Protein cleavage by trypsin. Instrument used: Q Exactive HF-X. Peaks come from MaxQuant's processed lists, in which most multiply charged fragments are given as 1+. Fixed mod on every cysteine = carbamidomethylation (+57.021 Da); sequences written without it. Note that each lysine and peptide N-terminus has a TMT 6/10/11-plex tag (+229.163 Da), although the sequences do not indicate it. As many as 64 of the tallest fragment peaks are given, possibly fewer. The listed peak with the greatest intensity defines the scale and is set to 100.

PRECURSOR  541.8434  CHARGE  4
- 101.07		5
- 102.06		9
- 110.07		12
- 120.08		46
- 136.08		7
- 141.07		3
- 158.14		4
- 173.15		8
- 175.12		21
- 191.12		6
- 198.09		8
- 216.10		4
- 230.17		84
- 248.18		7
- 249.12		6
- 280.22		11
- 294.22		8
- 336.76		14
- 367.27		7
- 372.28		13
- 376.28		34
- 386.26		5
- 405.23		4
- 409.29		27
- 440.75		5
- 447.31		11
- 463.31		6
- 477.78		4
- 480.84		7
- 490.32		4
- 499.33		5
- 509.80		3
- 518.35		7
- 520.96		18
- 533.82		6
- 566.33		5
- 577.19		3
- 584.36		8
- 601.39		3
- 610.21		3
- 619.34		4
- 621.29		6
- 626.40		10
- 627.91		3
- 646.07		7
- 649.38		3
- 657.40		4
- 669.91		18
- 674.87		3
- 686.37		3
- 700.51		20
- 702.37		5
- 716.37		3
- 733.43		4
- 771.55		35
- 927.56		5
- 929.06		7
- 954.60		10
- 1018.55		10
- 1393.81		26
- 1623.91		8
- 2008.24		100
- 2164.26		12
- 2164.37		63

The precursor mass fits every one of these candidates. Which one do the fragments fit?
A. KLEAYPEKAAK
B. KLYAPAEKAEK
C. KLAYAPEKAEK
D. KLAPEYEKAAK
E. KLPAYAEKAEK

D, that is, KLAPEYEKAAK. Number of matched b and y ions: 5 for A, 3 for B, 5 for C, 9 for D and 3 for E.

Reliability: very strong
What each peak is:
102.06 imm E
136.08 imm Y
230.17 cleaved tag
294.22 b1++
376.28 y1
447.31 y2
490.32 b5-H2O++
499.33 b5++
518.35 y3
584.36 y6++
700.51 b2
771.55 b3
1393.81 y8
2164.37 parent